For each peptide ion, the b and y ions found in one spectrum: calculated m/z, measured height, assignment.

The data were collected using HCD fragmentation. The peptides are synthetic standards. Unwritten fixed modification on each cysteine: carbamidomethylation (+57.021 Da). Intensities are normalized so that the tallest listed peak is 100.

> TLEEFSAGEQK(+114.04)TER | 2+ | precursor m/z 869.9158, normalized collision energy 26
1119.539 100 = y9, 961.470 97 = y7, 1266.607 60 = y10, 1032.507 57 = y8,
762.850 37 = y12^2, 215.139 30 = b2, 473.224 25 = b4, 1395.650 24 = y11,
775.406 18 = y5, 344.182 17 = b3, 698.329 16 = y11^2, 620.293 13 = b5,
647.347 13 = y4, 1524.693 12 = y12, 405.209 11 = y3, 633.807 11 = y10^2,
175.119 9 = y1, 904.448 8 = y6, 707.325 7 = b6, 304.162 6 = y2,
1334.622 6 = b11, 778.362 5 = b7, 1564.713 5 = b13

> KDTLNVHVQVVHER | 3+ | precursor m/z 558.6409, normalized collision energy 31
773.410 100 = y13^2, 767.416 66 = y6, 715.897 61 = y12^2, 404.719 34 = b7^2,
866.484 34 = y7, 540.289 32 = y4, 639.357 31 = y5, 502.275 30 = y8^2,
175.119 23 = y1, 608.831 23 = y10^2, 671.372 21 = b6, 441.220 19 = y3,
1003.543 19 = y8, 665.373 18 = y11^2, 808.431 17 = b7, 433.746 16 = y7^2,
518.283 16 = b9^2, 454.253 13 = b8^2, 551.809 12 = y9^2, 750.402 12 = b13^2,
244.129 9 = b2, 304.162 6 = y2, 567.817 6 = b10^2, 907.500 6 = b8,
1102.612 4 = y9, 384.212 3 = y6^2, 572.304 3 = b5, 685.881 3 = b12^2,
1216.655 3 = y10, 221.114 1 = y3^2, 270.648 1 = y4^2, 320.182 1 = y5^2,
345.177 1 = b3, 1035.558 1 = b9

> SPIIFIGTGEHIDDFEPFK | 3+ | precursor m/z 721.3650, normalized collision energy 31
298.176 100 = b3, 391.234 98 = y3, 876.417 76 = y15^2, 746.341 67 = y13^2,
185.092 60 = b2, 802.883 47 = y14^2, 932.959 46 = y16^2, 147.113 42 = y1,
411.260 29 = b4, 667.345 27 = y5, 897.399 22 = y7, 1010.483 21 = y8,
574.275 19 = y9^2, 1491.675 19 = y13, 989.501 17 = y17^2, 558.329 16 = b5,
1147.542 16 = y9, 294.181 15 = y2, 717.830 13 = y12^2, 782.372 13 = y6,
1333.606 12 = y11, 520.277 6 = y4, 1276.584 5 = y10

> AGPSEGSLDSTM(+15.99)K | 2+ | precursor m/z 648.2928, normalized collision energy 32
584.264 100 = y11^2, 854.392 60 = y8, 1070.467 29 = y10, 983.435 25 = y9,
482.228 22 = y4, 597.255 18 = y5, 612.774 16 = y12^2, 797.371 15 = y7,
294.148 11 = y2, 710.339 11 = y6, 226.119 8 = b3, 395.196 8 = y3,
442.193 6 = b5, 147.113 5 = y1, 313.151 5 = b4, 129.066 4 = b2,
1167.520 2 = y11, 499.215 1 = b6, 535.737 1 = y10^2, 586.247 1 = b7,
814.358 1 = b9

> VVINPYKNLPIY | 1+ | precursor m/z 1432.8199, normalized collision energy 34
928.525 100 = b8, 199.144 96 = b2, 426.271 84 = b4, 910.503 60 = y7,
1041.609 56 = b9, 312.228 43 = b3, 392.218 37 = y3, 523.324 37 = b5,
814.482 26 = b7, 747.440 23 = y6, 686.387 22 = b6, 505.302 17 = y4,
1007.556 14 = y8, 295.165 4 = y2, 1138.662 4 = b10, 1234.683 2 = y10